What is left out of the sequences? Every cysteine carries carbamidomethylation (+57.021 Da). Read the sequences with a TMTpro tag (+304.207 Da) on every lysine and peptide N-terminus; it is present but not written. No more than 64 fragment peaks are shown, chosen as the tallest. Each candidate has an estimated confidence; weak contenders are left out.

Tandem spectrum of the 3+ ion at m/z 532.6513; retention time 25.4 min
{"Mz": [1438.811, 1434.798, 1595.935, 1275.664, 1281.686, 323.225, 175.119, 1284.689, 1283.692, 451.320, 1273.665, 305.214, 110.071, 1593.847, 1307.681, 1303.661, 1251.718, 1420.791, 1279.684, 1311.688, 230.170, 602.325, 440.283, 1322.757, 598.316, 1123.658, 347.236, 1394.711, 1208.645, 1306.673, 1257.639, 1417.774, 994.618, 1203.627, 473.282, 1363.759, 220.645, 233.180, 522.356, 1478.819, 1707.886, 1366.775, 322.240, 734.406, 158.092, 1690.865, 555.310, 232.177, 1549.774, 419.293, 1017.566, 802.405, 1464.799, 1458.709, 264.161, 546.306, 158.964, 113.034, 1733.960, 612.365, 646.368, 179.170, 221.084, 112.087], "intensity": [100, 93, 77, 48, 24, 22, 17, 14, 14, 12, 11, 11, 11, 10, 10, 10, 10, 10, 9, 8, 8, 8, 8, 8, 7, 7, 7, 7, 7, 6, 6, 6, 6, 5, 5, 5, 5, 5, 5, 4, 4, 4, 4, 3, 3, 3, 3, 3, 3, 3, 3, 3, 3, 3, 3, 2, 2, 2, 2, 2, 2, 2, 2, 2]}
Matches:
#1 GKAEEQAVR	highly likely
Modified residues: only the fixed ones | Mass error: +2.0 ppm | Matched intensity: 22% | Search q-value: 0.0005 | Protein: Plectin (Plec, P30427) | Protein positions: 1817-1825 | Taxon: Rattus norvegicus | Observed mass: 1594.932 Da
Ion assignments: 112.087: immonium R-NH3, 158.092: y1-NH3, 175.119: y1, 305.214: tag ion, 473.282: y4, 602.325: y5, 802.405: y7, 994.618: b4, 1123.658: b5, 1251.718: b6, 1322.757: b7, 1595.935: prec

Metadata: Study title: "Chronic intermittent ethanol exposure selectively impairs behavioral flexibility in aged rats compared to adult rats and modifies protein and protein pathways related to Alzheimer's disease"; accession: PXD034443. Origin (species): Rattus norvegicus. Protease: trypsin. Spectrometer: Q Exactive HF.